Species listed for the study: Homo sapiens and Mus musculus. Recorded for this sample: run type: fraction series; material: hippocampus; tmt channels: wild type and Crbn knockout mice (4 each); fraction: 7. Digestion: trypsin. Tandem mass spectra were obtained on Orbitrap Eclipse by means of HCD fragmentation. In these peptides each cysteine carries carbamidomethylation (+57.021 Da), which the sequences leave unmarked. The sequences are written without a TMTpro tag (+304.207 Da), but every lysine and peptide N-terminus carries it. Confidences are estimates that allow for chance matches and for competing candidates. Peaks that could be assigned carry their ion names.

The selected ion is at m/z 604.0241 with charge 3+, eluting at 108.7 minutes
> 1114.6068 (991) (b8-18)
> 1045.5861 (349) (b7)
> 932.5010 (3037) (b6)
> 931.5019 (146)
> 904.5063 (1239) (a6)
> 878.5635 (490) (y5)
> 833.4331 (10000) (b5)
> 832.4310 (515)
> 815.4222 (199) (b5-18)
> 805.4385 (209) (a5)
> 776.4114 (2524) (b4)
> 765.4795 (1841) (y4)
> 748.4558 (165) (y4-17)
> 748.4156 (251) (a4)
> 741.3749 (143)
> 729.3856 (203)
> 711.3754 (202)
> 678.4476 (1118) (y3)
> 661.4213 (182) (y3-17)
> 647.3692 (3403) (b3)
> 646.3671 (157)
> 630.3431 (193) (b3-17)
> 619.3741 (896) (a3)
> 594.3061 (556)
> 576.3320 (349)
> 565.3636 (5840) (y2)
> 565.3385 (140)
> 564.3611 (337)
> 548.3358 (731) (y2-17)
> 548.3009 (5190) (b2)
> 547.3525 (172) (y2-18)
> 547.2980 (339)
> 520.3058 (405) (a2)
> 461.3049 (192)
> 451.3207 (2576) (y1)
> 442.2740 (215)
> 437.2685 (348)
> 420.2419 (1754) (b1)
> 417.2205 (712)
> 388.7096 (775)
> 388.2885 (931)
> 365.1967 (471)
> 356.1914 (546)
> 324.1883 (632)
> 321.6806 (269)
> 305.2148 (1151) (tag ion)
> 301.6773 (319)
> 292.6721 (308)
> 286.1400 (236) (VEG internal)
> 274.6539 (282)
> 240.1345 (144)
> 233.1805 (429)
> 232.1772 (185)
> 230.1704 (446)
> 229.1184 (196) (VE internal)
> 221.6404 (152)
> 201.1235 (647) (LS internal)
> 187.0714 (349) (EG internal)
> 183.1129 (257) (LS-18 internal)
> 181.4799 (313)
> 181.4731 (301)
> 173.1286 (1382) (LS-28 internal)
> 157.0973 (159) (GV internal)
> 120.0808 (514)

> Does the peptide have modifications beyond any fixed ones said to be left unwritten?
None to report.

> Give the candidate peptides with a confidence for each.
DQVEGVLSINK - high

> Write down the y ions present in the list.
y1, y2, y3, y4 and y5.

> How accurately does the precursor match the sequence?
m/z (calc) = 604.0237; error = +0.6 ppm.